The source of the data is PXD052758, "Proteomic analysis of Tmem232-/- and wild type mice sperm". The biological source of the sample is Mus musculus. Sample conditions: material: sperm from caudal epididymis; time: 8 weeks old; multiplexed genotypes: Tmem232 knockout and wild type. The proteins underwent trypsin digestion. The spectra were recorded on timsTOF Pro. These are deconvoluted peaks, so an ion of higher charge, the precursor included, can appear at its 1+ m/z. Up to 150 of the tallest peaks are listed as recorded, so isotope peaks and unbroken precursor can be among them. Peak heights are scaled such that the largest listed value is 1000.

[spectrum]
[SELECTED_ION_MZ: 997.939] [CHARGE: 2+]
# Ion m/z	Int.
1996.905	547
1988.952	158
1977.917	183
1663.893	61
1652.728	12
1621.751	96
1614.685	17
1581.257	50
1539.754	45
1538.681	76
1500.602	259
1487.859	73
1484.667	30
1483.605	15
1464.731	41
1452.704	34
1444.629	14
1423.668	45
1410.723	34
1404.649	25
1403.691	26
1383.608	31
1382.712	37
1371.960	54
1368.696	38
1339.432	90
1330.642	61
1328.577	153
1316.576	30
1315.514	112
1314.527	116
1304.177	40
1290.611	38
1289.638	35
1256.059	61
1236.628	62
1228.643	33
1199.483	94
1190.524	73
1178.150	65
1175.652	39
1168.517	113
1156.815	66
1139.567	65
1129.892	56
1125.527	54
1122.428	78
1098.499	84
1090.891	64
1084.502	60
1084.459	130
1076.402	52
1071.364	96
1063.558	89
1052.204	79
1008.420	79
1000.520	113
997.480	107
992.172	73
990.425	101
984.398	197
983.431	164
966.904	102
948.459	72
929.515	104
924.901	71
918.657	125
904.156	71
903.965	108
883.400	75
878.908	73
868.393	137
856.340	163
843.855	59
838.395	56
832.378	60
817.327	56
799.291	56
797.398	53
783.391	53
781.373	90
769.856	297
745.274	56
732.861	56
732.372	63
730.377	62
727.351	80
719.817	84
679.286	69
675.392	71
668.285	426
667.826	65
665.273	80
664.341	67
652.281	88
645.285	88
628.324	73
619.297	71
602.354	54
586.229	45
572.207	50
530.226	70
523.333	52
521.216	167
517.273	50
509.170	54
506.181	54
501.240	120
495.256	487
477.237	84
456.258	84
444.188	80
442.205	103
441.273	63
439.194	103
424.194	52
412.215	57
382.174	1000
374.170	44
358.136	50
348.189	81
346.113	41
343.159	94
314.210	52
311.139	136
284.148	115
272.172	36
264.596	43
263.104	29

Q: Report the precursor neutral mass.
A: 1993.863 Da, found by subtracting 1.00728 from the m/z and multiplying the difference by 2.

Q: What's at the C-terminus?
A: R, arginine.

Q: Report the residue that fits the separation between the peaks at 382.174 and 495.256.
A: The gap comes to 113.082. The residue that fits is leucine or isoleucine (L/I), residue mass 113.084.

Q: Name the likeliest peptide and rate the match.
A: FYAIWDDTDSLFGEC[+57.0215]R, 99%

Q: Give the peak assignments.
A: 311.14 [b2]; 348.19 [internal YAI]; 382.17 [b3]; 495.26 [b4]; 521.22 [y4]; 530.23 [internal IWDD]; 668.29 [y5]; 781.37 [y6]; 868.39 [y7]; 983.43 [y8]; 1084.46 [y9]; 1199.48 [y10]; 1314.53 [y11]; 1483.61 [y12-NH3]; 1500.60 [y12]